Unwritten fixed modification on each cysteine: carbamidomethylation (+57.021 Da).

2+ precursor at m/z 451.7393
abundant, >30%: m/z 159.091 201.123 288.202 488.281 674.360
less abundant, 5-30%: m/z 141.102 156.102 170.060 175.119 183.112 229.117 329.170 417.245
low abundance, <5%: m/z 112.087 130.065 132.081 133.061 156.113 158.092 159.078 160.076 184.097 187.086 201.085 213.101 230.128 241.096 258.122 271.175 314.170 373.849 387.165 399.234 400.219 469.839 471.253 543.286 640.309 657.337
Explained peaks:
175.119 → y1
288.202 → y2
417.245 → y3
488.281 → y4
674.360 → y5
229.117 → b2
158.092 → y1-17
271.175 → y2-17
399.234 → y3-18
400.219 → y3-17
471.253 → y4-17
657.337 → y5-17
329.170 → y5-17(2+)
201.123 → a2
201.085 → internal AE
230.128 → internal WA-28
258.122 → internal WA
314.170 → internal AEL
387.165 → internal WAE
112.087 → R-17 immonium
159.091 → W immonium
Best hit: DIWAELR
Probability correct: 99%
Chemical formula: C41H63N11O12
Precursor mass error: -1.9 ppm
Share of listed intensity explained: 87%
Cleavages seen: 5 of 6
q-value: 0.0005
From protein: Carnitine O-palmitoyltransferase 2, mitochondrial (CPT2, P23786)
Protein positions: 297-303
Organism: Homo sapiens
Observed mass: 901.464 Da
Order not shown by the fragments: D1-I2

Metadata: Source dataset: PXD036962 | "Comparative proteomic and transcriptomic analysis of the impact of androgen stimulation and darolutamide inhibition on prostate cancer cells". Origin (species): Homo sapiens. Conditions of this sample: strain: VCaP; material: prostate cancer cell line. Peptides were generated by digestion with trypsin. Precursors were fragmented using HCD; instrument: Q Exactive Plus.